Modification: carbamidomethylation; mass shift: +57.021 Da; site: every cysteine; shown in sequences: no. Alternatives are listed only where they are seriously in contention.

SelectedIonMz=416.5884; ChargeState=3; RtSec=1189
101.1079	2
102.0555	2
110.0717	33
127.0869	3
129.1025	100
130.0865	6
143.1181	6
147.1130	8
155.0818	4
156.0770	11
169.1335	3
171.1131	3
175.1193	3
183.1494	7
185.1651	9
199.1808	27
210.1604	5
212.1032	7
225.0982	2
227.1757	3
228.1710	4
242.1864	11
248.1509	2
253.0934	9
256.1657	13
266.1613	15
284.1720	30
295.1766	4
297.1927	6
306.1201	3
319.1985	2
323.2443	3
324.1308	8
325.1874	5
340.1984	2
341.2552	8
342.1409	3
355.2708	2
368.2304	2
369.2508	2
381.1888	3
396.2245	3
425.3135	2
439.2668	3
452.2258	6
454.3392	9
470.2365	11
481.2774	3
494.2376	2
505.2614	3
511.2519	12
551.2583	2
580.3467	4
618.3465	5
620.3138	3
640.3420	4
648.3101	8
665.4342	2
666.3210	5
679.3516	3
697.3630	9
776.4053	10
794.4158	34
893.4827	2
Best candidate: LIKVPGGLADHK
Estimated confidence: near certain
Molecular formula: C57H98N16O15; Error: +2.9 ppm; Explained intensity: 69%; Cleavages seen: 9 of 11; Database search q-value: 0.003; Observed mass: 1246.743 Da
Fragment annotation:
147.1130: y1
284.1720: y2
470.2365: y4
640.3420: y6
697.3630: y7
794.4158: y8
893.4827: y9
227.1757: b2
355.2708: b3
454.3392: b4
665.4342: b7
129.1025: y1-18
130.0865: y1-17
266.1613: y2-18
381.1888: y3-18
452.2258: y4-18
679.3516: y7-18
776.4053: y8-18
169.1335: b3-18^2
199.1808: a2
212.1032: int(PGG)
324.1308: int(ADH)
325.1874: int(PGGL)
341.2552: int(IKV)
396.2245: int(PGGLA)
511.2519: int(PGGLAD)
101.1079: Imm-K
110.0717: Imm-H

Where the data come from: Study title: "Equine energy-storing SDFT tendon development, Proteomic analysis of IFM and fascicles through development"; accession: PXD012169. Taxon: Equus caballus. Digest: trypsin. For these measurements the instrument was Q Exactive.